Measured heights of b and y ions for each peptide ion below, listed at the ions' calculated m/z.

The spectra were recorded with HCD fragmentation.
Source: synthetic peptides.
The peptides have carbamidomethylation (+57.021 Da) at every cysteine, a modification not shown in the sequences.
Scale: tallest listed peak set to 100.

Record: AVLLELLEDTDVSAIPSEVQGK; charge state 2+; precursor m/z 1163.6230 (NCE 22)
204.134 3 y2+
284.197 1 b3+
332.193 5 y3+
397.281 1 b4+
431.261 5 y4+
526.324 4 b5+
560.304 1 y5+
639.408 7 b6+
647.336 1 y6+
744.389 100 y7+
752.492 7 b7+
857.473 11 y8+
881.534 6 b8+
928.510 6 y9+
996.561 3 b9+
1015.542 15 y10+
1097.609 4 b10+
1114.610 4 y11+
1212.636 8 b11+
1229.637 3 y12+
1311.704 16 b12+
1330.685 3 y13+
1398.736 4 b13+
1445.712 4 y14+
1469.773 3 b14+
1574.754 4 y15+
1582.857 10 b15+
1687.839 2 y16+
1800.923 1 y17+

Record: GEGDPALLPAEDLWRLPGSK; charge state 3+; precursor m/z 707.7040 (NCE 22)
187.071 23 b2+
244.093 5 b3+
359.120 34 b4+
388.219 2 y4+
456.173 2 b5+
478.787 1 y8++
501.303 1 y5+
527.210 4 b6+
536.301 1 y9++
636.341 1 y11++
640.294 6 b7+
684.867 29 y12++
741.409 19 y13++
753.378 6 b8+
797.951 11 y14++
833.470 8 y15++
867.446 1 b16++
881.996 100 y16++
939.510 4 y17++
956.568 1 y8+
968.020 25 y18++
1071.595 1 y9+
1165.537 1 b12+
1368.727 2 y12+

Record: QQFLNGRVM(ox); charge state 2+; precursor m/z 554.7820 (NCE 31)
166.053 16 y1+
257.124 21 b2+
265.122 3 y2+
353.189 2 y6++
404.193 7 b3+
421.223 2 y3+
426.723 3 y7++
472.259 9 b8++
478.244 53 y4+
592.287 100 y5+
688.341 6 b6+
705.371 49 y6+
852.440 62 y7+

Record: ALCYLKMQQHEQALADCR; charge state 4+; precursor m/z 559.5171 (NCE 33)
175.119 11 y1+
185.128 23 b2+
335.150 100 y2+
345.159 8 b3+
450.177 16 y3+
521.214 41 y4+
538.921 10 y13+++
550.251 10 y9++
576.615 4 y14+++
630.970 12 y15+++
634.298 22 y5+
634.306 22 b16+++
678.310 7 y11++
684.313 47 y16+++
705.335 30 y6+
722.008 8 y17+++
743.830 25 y12++
765.863 13 b12++
801.382 10 b13++
807.877 32 y13++
833.393 23 y7+
864.419 22 y14++
945.951 3 y15++
962.436 19 y8+
1099.495 4 y9+

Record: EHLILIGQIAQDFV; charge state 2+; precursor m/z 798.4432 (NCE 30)
118.086 7 y1+
265.155 50 y2+
267.109 28 b2+
380.193 69 b3+
388.737 4 b7++
452.766 14 b8++
493.277 61 b4+
508.240 14 y4+
509.308 16 b9++
544.827 11 b10++
579.277 8 y5+
606.361 96 b5+
666.370 9 b12++
719.445 100 b6+
776.466 20 b7+
877.441 4 y8+
904.525 97 b8+
1017.609 58 b9+
1088.646 34 b10+
1216.694 8 y11+
1216.705 8 b11+
1331.732 21 b12+

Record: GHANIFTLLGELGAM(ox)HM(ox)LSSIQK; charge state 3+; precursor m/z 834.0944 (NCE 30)
147.113 21 y1+
195.088 100 b2+
266.125 52 b3+
275.171 22 y2+
380.168 33 b4+
388.255 5 y3+
475.287 14 y4+
493.252 43 b5+
512.782 5 b10++
553.770 5 y9++
562.320 15 y5+
589.289 3 y10++
617.800 12 y11++
640.320 15 b6+
674.342 13 y12++
675.404 6 y6+
741.368 12 b7+
767.374 16 y14++
823.916 16 y15++
854.452 28 b8+
930.982 16 y17++
959.498 17 y8+
967.536 19 b9+
1004.516 33 y18++
1113.556 5 b21++
1118.079 12 y20++
1153.598 35 y21++
1153.600 35 b11+
1177.570 6 y10+
1177.585 6 b22++
1234.592 16 y11+
1347.676 5 y12+
1533.740 15 y14+

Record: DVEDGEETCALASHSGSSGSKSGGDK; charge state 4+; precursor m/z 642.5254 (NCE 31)
147.113 15 y1+
215.103 100 b2+
262.140 3 y2+
344.145 21 b3+
368.185 3 y8++
376.183 4 y4+
426.529 3 y14+++
450.208 8 y15+++
459.172 7 b4+
463.215 10 y5+
483.728 3 y11++
511.582 4 y17+++
527.244 10 y12++
564.925 19 y18+++
595.773 17 y13++
598.608 19 y19+++
639.289 36 y14++
641.622 27 y20+++
674.808 80 y15++
678.342 5 y7+
703.643 19 y22+++
731.350 52 y16++
735.363 7 y8+
741.985 15 y23+++
766.869 66 y17++
785.000 12 y24+++
822.395 7 y9+
846.884 72 y18++
897.408 72 y19++
961.929 56 y20++
966.449 7 y11+
1026.450 6 y21++
1053.481 15 y12+
1054.961 12 y22++
1190.540 4 y13+
1277.572 4 y14+
1348.609 5 y15+

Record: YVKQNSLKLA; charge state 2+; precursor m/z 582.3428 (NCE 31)
203.139 66 y2+
263.139 42 b2+
331.234 49 y3+
360.687 9 b6++
391.234 9 b3+
451.277 74 y8++
481.277 18 b8++
500.811 18 y9++
519.293 22 b4+
531.350 8 y5+
537.819 59 b9++
633.336 9 b5+
645.393 15 y6+
720.367 20 b6+
773.452 24 y7+
833.452 66 b7+
901.547 100 y8+
961.547 35 b8+
1000.615 7 y9+

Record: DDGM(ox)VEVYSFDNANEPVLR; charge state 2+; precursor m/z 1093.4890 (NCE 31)
175.119 23 y1+
231.061 5 b2+
288.083 39 b3+
288.203 8 y2+
435.118 65 b4+
484.324 66 y4+
534.186 20 b5+
613.367 9 y5+
663.229 25 b6+
727.410 14 y6+
762.297 11 b7+
798.447 9 y7+
912.490 42 y8+
1012.393 4 b9+
1027.517 34 y9+
1174.585 33 y10+
1261.617 88 y11+
1424.680 100 y12+
1523.749 44 y13+
1652.792 36 y14+
1751.860 12 y15+

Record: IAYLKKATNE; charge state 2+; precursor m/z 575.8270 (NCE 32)
148.060 10 y1+
185.128 55 b2+
262.103 14 y2+
345.693 2 y6++
348.192 37 b3+
363.151 4 y3+
402.235 12 y7++
434.188 2 y4+
445.279 2 b8++
461.276 6 b4+
483.766 90 y8++
502.300 6 b9++
519.285 100 y9++
562.283 34 y5+
589.371 2 b5+
690.378 61 y6+
717.466 3 b6+
788.503 5 b7+
803.462 47 y7+
889.551 5 b8+
966.525 45 y8+
1003.594 2 b9+
1037.563 16 y9+

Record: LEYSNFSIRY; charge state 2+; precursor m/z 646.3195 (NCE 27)
182.081 2 y1+
243.134 83 b2+
338.182 15 y2+
400.208 1 y6++
406.197 7 b3+
443.725 1 y7++
451.266 7 y3+
493.229 3 b4+
525.256 13 y8++
538.298 34 y4+
555.783 3 b9++
589.777 1 y9++
607.272 1 b5+
685.367 23 y5+
754.341 3 b6+
799.410 29 y6+
841.373 1 b7+
886.442 56 y7+
1049.505 100 y8+
1110.558 1 b9+
1178.548 13 y9+

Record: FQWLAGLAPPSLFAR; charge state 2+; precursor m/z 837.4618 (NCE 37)
175.119 11 y1+
246.156 3 y2+
276.134 75 b2+
393.224 3 y3+
394.227 2 y7++
462.214 21 b3+
506.309 2 y4+
575.298 5 b4+
593.341 2 y5+
646.335 2 b5+
690.393 6 y6+
703.356 2 b6+
787.446 100 y7+
816.440 2 b7+
858.483 53 y8+
971.567 13 y9+
1028.589 65 y10+
1099.626 64 y11+
1212.710 25 y12+
1398.789 14 y13+

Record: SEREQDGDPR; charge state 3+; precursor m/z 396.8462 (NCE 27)
136.589 2 y2++
175.119 9 y1+
217.082 7 b2+
272.172 100 y2+
315.646 2 b5++
387.199 2 y3+
444.220 4 y4+
486.728 2 y8++
502.226 6 b4+
559.247 5 y5+
630.284 5 b5+
745.311 2 b6+
802.333 2 b7+